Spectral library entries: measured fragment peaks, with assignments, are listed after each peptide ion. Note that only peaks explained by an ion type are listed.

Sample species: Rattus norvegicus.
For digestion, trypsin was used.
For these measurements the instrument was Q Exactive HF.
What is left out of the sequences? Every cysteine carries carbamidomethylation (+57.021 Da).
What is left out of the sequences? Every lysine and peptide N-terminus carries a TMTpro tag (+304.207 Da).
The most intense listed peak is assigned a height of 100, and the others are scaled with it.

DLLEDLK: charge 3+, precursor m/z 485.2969
201.123 15 internal DL-CO
215.139 2 internal LE-CO
217.082 2 internal ED-CO
227.066 6 internal ED-H2O
229.118 2 internal DL
243.134 2 internal LE
245.077 5 internal ED
305.214 7 cleaved tag
358.160 2 internal LED
420.241 51 b1
451.319 100 y1
505.330 10 a2
533.325 93 b2
564.403 25 y2
618.414 8 a3
646.409 48 b3
661.419 2 y3-H2O
679.430 20 y3
747.456 2 a4
775.450 10 b4
790.462 5 y4-H2O
808.473 7 y4
872.467 2 b5-H2O
890.478 38 b5
Confidence: highly likely
Close rivals: DLIEDLK (less likely)

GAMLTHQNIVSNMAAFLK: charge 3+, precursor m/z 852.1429
110.071 36 imm H
120.081 17 imm F
305.215 12 cleaved tag
451.320 39 y1
564.314 9 b3
564.404 22 y2
570.793 5 b8-NH3++
677.399 17 b4
750.450 16 a5
760.435 9 b5-H2O
778.446 35 b5
782.510 24 y4
886.958 6 b14++
887.509 5 a6
897.493 8 b6-H2O
915.504 22 b6
984.590 9 y6
1015.567 6 a7
1043.563 50 b7
1098.632 7 y7
1129.610 16 a8
1157.605 100 b8
1185.664 20 y8
1242.694 28 a9
1270.690 55 b9
1284.732 11 y9
1341.764 4 a10
1369.759 25 b10
1438.777 12 b11-H2O
1456.790 6 b11
1553.808 8 b12-NH3
1570.831 23 b12
1755.883 4 b14-NH3
1843.947 6 b15
Confidence: almost certain

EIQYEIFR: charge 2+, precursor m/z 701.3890
120.081 21 imm F
136.076 26 imm Y
158.092 6 y1-NH3
175.119 29 y1
305.161 7 y2-NH3
305.214 19 cleaved tag
322.187 4 y2
434.257 13 b1
435.272 10 y3
547.341 9 b2
675.400 24 b3
727.377 4 y5
838.464 9 b4
855.434 6 y6
967.509 50 b5
1080.592 6 b6
1401.763 100 parent
Confidence: almost certain